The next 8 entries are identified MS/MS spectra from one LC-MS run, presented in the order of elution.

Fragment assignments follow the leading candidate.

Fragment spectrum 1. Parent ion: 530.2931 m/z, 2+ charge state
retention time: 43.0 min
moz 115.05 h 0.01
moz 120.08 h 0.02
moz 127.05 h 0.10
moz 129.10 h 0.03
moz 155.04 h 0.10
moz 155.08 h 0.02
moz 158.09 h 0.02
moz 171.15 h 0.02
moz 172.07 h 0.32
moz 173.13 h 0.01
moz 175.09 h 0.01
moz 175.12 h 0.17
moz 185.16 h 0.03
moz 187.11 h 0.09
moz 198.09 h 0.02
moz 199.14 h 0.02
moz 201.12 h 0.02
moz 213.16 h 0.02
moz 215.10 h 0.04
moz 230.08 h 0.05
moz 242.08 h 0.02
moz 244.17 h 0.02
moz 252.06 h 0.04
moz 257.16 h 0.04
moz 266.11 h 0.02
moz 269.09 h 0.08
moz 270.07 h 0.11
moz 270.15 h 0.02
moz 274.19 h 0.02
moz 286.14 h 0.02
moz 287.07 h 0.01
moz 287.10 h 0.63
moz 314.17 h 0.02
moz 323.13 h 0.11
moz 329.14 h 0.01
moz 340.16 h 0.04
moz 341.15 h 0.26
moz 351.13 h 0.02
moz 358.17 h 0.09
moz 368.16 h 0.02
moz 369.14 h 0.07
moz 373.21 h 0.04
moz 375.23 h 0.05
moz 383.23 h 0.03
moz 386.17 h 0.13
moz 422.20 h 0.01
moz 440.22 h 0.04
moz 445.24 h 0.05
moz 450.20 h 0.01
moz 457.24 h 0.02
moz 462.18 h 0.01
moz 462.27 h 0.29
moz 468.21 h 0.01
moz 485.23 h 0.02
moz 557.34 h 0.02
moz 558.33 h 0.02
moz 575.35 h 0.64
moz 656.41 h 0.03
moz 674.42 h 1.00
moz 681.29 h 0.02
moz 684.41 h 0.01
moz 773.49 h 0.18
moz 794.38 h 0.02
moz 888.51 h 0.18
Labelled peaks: 175.12 [y1 +R]; 274.19 [y2 +V]; 375.23 [y3 +T]; 462.27 [y4 +S]; 575.35 [y5 +I]; 674.42 [y6 +V]; 773.49 [y7 +V]; 888.51 [y8 +D]; 172.07 [b2 +GN]; 287.10 [b3 +D]; 386.17 [b4 +V]; 485.23 [b5 +V]; 158.09 [y1-NH3]; 257.16 [y2-NH3]; 445.24 [y4-NH3]; 557.34 [y5-H2O]; 558.33 [y5-NH3]; 656.41 [y6-H2O]; 155.04 [b2-NH3]; 269.09 [b3-H2O]; 270.07 [b3-NH3]; 368.16 [b4-H2O]; 369.14 [b4-NH3]; 468.21 [b5-NH3]; 171.15 [int(VV-CO)]; 173.13 [int(IS-CO)]; 185.16 [int(VI-CO)]; 187.11 [int(DV-CO)]; 199.14 [int(VV)]; 201.12 [int(IS)]; 213.16 [int(VI)]; 215.10 [int(DV)]; 230.08 [int(ND)]; 314.17 [int(DVV)]; 329.14 [int(NDV)]
Candidate sequences:
1. GNDVVISTVR: 0.99

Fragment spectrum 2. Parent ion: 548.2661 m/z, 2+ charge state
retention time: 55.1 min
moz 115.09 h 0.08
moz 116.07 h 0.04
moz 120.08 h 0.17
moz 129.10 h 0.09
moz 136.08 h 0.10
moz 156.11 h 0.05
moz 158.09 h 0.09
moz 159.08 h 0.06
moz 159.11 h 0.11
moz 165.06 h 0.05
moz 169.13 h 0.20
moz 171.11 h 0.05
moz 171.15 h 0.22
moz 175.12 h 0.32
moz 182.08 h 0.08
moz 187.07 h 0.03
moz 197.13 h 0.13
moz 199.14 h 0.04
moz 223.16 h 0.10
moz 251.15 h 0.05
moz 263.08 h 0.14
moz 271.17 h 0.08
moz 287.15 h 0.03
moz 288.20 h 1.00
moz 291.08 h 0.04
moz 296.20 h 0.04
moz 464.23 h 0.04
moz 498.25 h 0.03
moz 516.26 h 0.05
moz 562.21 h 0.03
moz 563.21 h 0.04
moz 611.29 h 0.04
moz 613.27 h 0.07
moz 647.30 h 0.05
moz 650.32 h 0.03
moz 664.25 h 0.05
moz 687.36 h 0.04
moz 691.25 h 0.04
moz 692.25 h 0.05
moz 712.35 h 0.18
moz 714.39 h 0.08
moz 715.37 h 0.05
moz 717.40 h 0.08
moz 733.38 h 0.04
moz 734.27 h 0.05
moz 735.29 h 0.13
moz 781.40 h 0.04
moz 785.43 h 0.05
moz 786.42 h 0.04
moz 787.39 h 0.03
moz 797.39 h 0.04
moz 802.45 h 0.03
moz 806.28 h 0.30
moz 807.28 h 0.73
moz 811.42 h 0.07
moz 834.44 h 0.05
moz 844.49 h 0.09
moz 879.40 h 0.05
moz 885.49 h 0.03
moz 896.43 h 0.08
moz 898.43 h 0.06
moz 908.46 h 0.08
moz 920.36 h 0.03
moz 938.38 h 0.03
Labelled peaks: 175.12 [y1 +R]; 464.23 [y4 +AM(+15.99)A]; 611.29 [y5 +F]; 781.40 [y7 +GL]; 187.07 [b2 +DA]; 158.09 [y1-NH3]; 717.40 [y7-CH4SO]; 159.08 [a2]; 120.08 [Imm-F]
Candidate sequences:
1. DAQGLFAM(+15.99)AR: 0.90

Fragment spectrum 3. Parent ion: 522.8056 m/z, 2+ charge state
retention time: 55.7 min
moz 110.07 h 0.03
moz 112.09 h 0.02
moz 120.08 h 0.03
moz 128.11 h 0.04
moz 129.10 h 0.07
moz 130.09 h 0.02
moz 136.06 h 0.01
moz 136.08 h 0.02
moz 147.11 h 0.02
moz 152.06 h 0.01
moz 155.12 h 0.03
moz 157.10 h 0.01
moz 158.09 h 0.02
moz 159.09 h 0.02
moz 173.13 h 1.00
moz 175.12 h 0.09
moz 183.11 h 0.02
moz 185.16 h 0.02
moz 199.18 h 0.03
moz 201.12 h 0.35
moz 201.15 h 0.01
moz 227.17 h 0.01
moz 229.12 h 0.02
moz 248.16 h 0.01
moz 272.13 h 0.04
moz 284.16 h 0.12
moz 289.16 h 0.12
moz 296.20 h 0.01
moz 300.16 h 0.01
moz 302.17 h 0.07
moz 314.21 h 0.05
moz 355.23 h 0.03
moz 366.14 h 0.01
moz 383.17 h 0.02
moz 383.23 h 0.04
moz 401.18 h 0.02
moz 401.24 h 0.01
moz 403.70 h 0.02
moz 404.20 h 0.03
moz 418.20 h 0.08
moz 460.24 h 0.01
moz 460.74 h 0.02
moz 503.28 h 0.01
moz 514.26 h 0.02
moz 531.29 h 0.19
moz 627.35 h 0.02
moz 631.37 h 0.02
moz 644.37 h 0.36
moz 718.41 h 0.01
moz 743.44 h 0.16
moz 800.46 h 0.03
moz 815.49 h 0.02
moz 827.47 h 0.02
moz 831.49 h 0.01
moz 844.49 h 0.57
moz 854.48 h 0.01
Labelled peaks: 175.12 [y1 +R]; 289.16 [y2 +N]; 418.20 [y3 +E]; 531.29 [y4 +I]; 644.37 [y5 +L]; 743.44 [y6 +V]; 844.49 [y7 +T]; 201.12 [b2 +TV]; 302.17 [b3 +T]; 401.24 [b4 +V]; 158.09 [y1-NH3]; 272.13 [y2-NH3]; 401.18 [y3-NH3]; 514.26 [y4-NH3]; 627.35 [y5-NH3]; 827.47 [y7-NH3]; 183.11 [b2-H2O]; 284.16 [b3-H2O]; 383.23 [b4-H2O]; 173.13 [a2]; 199.18 [int(LI-CO)]; 227.17 [int(LI)]; 296.20 [int(TVL-H2O)]; 314.21 [int(TVL)]; 112.09 [Imm-R-NH3]
Candidate sequences:
1. TVTVLIENR: 0.99

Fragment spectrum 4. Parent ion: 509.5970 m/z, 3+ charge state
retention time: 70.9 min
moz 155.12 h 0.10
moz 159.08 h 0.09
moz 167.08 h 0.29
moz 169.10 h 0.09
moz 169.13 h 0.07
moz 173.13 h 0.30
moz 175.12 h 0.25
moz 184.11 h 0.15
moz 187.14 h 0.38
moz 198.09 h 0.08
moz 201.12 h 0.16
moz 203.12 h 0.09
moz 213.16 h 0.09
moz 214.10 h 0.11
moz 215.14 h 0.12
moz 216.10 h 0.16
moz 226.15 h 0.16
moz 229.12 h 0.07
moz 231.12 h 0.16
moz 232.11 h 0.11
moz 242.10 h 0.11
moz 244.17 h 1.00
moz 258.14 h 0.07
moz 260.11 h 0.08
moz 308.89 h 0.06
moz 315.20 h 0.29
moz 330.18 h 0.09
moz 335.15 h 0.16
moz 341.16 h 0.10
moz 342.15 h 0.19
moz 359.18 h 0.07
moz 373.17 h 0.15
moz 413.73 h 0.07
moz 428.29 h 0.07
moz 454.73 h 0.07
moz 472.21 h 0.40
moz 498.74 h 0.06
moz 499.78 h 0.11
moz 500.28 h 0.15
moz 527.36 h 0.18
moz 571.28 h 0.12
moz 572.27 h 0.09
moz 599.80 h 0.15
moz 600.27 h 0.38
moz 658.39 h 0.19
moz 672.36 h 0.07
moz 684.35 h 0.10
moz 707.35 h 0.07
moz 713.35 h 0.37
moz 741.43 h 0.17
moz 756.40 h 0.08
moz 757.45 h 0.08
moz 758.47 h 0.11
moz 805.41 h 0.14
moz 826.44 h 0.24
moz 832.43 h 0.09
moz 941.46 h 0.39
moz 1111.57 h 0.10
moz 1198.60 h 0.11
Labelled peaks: 175.12 [y1 +R]; 335.15 [y2 +C(+57.02)]; 472.21 [y3 +H]; 600.27 [y4 +Q]; 713.35 [y5 +L]; 826.44 [y6 +L]; 413.73 [y6^2]; 941.46 [y7 +D]; 1111.57 [y9 +GL]; 1198.60 [y10 +S]; 599.80 [y10^2]; 707.35 [y13^2 +SGA]; 201.12 [b2 +LS]; 258.14 [b3 +G]; 173.13 [a2]; 198.09 [int(SGA-H2O)]; 216.10 [int(SGA)]; 373.17 [int(SGLD)]
Candidate sequences:
1. LSGASGLDLLQHC(+57.02)R: 0.99
Likely co-fragmented peptide: QMVMVLAPK, 2+, precursor 508.79. Ions: 244.17 [y2]; 260.11 [b2]; 315.20 [y3]; 428.29 [y4]; 527.36 [y5]; 658.39 [y6]

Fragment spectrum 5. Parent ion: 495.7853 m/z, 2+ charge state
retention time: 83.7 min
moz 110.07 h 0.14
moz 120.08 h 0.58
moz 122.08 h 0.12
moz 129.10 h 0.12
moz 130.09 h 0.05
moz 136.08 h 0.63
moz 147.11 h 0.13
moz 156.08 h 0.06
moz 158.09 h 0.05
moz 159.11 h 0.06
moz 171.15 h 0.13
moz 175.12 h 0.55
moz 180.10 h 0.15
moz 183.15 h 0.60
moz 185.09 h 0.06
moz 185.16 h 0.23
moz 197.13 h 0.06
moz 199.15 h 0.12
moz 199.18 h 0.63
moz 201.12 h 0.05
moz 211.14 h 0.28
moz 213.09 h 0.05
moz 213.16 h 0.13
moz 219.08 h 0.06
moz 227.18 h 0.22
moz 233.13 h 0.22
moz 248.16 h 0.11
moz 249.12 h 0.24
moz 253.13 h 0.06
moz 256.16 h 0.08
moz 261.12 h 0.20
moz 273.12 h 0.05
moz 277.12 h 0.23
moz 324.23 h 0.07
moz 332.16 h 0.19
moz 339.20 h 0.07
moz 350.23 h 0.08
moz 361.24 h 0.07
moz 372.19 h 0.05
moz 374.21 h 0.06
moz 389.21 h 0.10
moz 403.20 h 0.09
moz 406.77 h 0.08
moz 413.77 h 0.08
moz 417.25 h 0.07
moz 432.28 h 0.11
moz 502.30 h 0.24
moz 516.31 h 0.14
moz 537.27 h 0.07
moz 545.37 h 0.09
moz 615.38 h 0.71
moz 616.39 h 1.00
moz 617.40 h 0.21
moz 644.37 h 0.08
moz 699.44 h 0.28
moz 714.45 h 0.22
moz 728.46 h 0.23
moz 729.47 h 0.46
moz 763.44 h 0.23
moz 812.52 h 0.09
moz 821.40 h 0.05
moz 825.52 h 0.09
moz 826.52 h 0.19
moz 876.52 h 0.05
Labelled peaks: 175.12 [y1 +R]; 516.31 [y4 +VLE]; 615.38 [y5 +V]; 714.45 [y6 +V]; 277.12 [b2 +FE]; 158.09 [y1-NH3]; 249.12 [a2]; 120.08 [Imm-F]
Candidate sequences:
1. FEVVVLER: 0.99
Likely co-fragmented peptide: ILM(+15.99)ALALTK, 2+, precursor 495.31. Ions: 147.11 [y1]; 227.18 [b2]; 248.16 [y2]; 361.24 [y3]; 374.21 [b3]; 432.28 [y4]; 545.37 [y5]; 763.44 [y7]; 876.52 [y8]

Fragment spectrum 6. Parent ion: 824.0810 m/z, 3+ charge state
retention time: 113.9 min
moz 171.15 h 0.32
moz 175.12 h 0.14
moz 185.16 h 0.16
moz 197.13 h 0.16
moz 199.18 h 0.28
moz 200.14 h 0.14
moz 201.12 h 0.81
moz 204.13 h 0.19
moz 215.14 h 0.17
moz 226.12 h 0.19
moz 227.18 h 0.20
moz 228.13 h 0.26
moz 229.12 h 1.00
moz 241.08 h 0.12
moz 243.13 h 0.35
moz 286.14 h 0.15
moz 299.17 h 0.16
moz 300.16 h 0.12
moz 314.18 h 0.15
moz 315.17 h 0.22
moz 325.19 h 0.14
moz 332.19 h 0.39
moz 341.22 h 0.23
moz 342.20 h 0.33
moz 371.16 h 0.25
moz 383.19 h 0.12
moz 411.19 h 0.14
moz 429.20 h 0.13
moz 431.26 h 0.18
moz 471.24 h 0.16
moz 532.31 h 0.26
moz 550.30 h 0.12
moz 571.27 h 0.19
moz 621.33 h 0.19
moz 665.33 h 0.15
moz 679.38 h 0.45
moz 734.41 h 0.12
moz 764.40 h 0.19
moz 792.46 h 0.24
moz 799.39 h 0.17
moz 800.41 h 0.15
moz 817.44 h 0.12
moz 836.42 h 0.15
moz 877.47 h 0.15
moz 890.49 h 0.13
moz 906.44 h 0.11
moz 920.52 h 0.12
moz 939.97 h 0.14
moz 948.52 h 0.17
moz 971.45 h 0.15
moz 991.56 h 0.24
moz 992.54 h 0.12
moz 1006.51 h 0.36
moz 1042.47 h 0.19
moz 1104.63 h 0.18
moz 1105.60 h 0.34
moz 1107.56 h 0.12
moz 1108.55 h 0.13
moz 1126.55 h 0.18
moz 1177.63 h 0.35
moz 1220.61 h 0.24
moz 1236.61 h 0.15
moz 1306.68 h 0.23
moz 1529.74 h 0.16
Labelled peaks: 175.12 [y1 +R]; 571.27 [y5]; 286.14 [y5^2]; 799.39 [y7 +LD]; 971.45 [y9 +GD]; 1042.47 [y10 +A]; 227.18 [b2 +LL]; 341.22 [b3 +N]; 199.18 [a2]
Candidate sequences:
1. LLNLAAPVQTM(+15.99)LM(+15.99)AGDLDMGHAR: 0.90
Likely co-fragmented peptide: EEGLDVEIVDFAGGAK, 2+, precursor 824.91. Ions: 332.19 [y4]; 429.20 [b4]; 550.30 [y6]; 665.33 [y7]; 877.47 [y9]

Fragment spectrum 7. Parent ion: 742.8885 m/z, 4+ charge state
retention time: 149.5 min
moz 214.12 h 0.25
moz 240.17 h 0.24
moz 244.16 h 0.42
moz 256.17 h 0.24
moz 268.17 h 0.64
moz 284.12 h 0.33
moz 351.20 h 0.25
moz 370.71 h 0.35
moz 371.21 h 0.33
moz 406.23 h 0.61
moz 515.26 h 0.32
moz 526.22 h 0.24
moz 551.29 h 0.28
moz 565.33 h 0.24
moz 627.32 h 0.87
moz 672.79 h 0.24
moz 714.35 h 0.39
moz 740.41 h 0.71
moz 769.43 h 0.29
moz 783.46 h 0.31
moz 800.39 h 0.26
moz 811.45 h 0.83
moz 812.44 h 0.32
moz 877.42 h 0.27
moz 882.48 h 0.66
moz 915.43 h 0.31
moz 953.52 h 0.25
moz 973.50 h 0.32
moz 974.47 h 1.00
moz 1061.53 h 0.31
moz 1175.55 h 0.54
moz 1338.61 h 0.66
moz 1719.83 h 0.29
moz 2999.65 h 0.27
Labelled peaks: 551.29 [y5]; 714.35 [y6 +Y]; 877.42 [y7 +Y]; 974.47 [y8 +P]; 1175.55 [y10 +NS]; 1338.61 [y11 +Y]; 627.32 [b6]; 740.41 [b7 +L]; 370.71 [b7^2]; 811.45 [b8 +A]; 406.23 [b8^2]; 882.48 [b9 +A]; 953.52 [b10 +A]; 214.12 [int(AAA)]; 256.17 [int(LAA)]; 268.17 [int(PAV)]; 565.33 [int(PSLPAV)]
Candidate sequences:
1. AHFSAILAAAPSLPAVIYNSPYYGFATR: 0.90

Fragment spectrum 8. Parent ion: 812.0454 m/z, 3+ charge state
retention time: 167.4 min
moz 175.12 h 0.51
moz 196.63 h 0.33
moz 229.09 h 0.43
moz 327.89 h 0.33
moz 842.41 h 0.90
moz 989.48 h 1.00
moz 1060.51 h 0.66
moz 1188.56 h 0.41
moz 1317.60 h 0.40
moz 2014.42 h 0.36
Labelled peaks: 175.12 [y1 +R]; 842.41 [y7]; 989.48 [y8 +F]; 1060.51 [y9 +A]; 1188.56 [y10 +Q]; 1317.60 [y11 +E]; 229.09 [b2 +NN]
Candidate sequences:
1. NNEAAWFNVAEQAFSQFSFAR: 0.90

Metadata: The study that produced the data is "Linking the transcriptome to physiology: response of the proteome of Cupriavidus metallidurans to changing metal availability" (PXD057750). The biological material was derived from Cupriavidus metallidurans CH34. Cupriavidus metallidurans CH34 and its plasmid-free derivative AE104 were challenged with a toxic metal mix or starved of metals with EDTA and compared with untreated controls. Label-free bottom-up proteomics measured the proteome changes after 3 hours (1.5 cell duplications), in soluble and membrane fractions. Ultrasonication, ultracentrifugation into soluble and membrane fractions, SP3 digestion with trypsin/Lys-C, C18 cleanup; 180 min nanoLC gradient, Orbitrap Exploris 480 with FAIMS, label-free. The sample: medium: Tris-buffered mineral salt medium with sodium gluconate. Protein cleavage by trypsin. The fragmentation method was HCD, and the measurements were made on Orbitrap Exploris 480.